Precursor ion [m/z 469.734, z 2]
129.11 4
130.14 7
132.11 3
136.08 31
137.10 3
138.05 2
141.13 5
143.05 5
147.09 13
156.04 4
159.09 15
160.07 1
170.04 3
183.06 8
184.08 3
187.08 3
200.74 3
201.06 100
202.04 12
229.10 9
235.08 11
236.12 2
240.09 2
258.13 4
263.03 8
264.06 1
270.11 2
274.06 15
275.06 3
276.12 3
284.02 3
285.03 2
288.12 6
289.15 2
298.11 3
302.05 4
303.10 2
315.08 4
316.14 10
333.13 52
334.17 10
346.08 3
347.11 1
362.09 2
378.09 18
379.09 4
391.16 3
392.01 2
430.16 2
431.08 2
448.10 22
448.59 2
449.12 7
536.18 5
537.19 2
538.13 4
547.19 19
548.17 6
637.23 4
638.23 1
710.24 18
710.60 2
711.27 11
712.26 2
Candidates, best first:
- DLYVDWK	99%
PTMs: none | Source protein: Lysozyme (Tery_4180, Q10X39) | Protein positions: 401-407 | Order taken from the database: D1-L2
Ion assignments:
mz,ion
129.11,y1-H2O
136.08,Imm-Y
147.09,y1
159.09,Imm-W
201.06,a2
229.10,b2
274.06,y4^2
315.08,y2-H2O
316.14,y2-NH3
333.13,y2
448.10,y3
547.19,y4
548.17,y4 iso1
710.24,y5

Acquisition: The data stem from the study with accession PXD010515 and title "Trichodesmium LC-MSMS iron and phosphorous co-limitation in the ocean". The sample was sourced from Trichodesmium erythraeum IMS101. Sample details: strain: IMS101. The digesting enzyme was trypsin. The instrument was Orbitrap Fusion. Expect fragment mass errors of up to 0.5 m/z.